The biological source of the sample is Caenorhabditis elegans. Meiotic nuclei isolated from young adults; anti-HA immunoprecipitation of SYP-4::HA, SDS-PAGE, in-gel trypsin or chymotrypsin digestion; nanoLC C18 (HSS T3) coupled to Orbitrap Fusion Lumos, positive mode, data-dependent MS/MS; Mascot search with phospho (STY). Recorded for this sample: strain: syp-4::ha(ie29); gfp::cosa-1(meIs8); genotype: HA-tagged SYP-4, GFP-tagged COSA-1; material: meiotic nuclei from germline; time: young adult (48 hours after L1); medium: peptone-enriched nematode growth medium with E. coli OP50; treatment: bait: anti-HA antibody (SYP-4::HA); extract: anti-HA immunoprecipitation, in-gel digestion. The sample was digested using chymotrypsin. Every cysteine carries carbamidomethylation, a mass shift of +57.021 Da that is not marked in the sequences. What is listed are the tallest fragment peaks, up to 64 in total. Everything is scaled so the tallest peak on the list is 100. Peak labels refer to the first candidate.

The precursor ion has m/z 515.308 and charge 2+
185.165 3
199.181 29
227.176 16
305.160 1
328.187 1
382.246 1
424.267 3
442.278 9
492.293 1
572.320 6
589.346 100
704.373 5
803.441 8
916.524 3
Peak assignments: {"a2": 199.181, "b2": 227.176, "y2-NH3": 305.160, "LVD internal": 328.187, "PGLR internal": 424.267, "y4": 492.293, "y5-NH3": 572.320, "y5": 589.346, "y6": 704.373, "y7": 803.441, "y8": 916.524}
Sequence: LLVDPGLRF (99%)
Modifications: none
Theoretical neutral mass: 1028.6019 Da
Matched intensity: 93%
Bonds covered: 5 of 8
Protein's organism: Caenorhabditis elegans
Measured neutral mass: 1028.601 Da